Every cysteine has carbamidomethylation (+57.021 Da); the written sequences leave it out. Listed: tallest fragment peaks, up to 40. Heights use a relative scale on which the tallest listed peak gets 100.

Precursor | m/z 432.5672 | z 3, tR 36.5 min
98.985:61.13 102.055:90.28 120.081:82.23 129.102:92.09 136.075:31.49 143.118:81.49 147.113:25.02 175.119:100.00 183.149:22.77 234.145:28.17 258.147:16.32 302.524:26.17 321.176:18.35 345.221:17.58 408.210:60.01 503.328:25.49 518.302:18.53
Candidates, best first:
1. KELFAEGISSSK	99%
Modifications: none | Molecular formula: C57H94N14O20 | Monoisotopic mass: 1294.6769 Da | Explained intensity: 54% | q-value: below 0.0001 | Precursor neutral mass: 1294.680 Da | Residues the ladder does not order: K1-E2, L3-F4, A5-I8
Assigned peaks: 147.113 is y1; 234.145 is y2; 321.176 is y3; 408.210 is y4; 258.147 is b2; 518.302 is b4; 129.102 is y1-H2O; 102.055 is Imm-E; 120.081 is Imm-F

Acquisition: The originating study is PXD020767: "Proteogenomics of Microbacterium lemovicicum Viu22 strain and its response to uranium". Derived from Microbacterium sp. LEw-1055. Conditions of this sample: strain: Viu22. The digest was prepared with trypsin. Data were collected on Q Exactive HF.